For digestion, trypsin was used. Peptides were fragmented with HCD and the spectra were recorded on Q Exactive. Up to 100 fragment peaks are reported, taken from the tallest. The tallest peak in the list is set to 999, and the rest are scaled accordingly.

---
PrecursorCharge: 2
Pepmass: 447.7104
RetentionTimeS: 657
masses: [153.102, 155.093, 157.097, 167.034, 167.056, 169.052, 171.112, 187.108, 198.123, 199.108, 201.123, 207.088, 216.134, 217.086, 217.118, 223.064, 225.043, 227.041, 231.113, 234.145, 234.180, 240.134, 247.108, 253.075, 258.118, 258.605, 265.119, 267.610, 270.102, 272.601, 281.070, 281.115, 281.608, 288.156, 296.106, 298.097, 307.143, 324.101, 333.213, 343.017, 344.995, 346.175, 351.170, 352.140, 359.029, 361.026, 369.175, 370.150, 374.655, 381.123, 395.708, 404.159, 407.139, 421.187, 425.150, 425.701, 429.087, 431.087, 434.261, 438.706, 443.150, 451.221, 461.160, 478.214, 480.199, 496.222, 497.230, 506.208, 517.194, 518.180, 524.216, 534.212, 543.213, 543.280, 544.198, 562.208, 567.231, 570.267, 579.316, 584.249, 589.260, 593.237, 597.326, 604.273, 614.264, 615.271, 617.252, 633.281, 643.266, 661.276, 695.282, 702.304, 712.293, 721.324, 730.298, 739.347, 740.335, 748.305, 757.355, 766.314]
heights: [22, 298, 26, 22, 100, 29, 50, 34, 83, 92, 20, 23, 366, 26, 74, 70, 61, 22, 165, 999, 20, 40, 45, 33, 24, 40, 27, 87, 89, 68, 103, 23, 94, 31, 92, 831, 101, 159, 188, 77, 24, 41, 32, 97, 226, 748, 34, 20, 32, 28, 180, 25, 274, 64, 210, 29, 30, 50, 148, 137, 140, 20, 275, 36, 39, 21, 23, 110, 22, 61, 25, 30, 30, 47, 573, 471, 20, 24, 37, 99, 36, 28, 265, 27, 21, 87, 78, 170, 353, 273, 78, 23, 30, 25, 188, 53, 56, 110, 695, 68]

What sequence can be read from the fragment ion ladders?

The neutral mass is 893.406 Da for the 2+ precursor at m/z 447.7104.

Start at 19.018 (water plus a proton) and follow the y series from the C-terminus:
y2 234.145: +215.127 = a gap consistent with K + S
y3 333.213: +99.068 = V
y4 434.261: +101.048 = T
y5 597.326: +163.065 = Y
y6 757.355: +160.029 = C(+57.02)
The gap from the last y ion to the whole peptide (MH+) is 137.06, which corresponds to H

Series: b; read from: N-terminus; start: a proton (1.007):
b2 298.097: +297.090 = a gap consistent with C(+57.02) + H
b3 461.160: +163.063 = Y
b4 562.208: +101.048 = T
b5 661.276: +99.068 = V
b6 748.305: +87.029 = S
Gap from the last b ion to MH+ - H2O: 128.10 = K

It matches HC[Carbamidomethyl]YTVSK, which is 893.407 Da by calculation.

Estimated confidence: 99%
Peak identities:
* 234.15 = y2
* 298.10 = b2
* 757.36 = y6
* 544.20 = b4-H2O
* 562.21 = b4
* 216.13 = y2-H2O
* 643.27 = b5-H2O
* 461.16 = b3
* 407.14 = internal C[Carbamidomethyl]YT-H2O
* 661.28 = b5
* 597.33 = y5
* 425.15 = internal C[Carbamidomethyl]YT
* 730.30 = b6-H2O
* 333.21 = y3
* 633.28 = a5
* 324.10 = internal C[Carbamidomethyl]Y
* 434.26 = y4
* 443.15 = b3-H2O
* 438.71 = parent-H2O 2+
* 748.31 = b6
* 281.61 = b4 2+
* 296.11 = internal C[Carbamidomethyl]Y-CO
* 270.10 = a2
* 217.12 = y2-NH3
* 272.60 = b4-H2O 2+
* 740.34 = y6-NH3
* 739.35 = y6-H2O
* 247.11 = internal YT-H2O
* 579.32 = y5-H2O
* 187.11 = internal VS
* 374.66 = b6 2+
* 288.16 = internal TVS
* 534.21 = a4
* 265.12 = internal YT
* 524.22 = internal C[Carbamidomethyl]YTV
* 201.12 = internal TV
* 451.22 = internal YTVS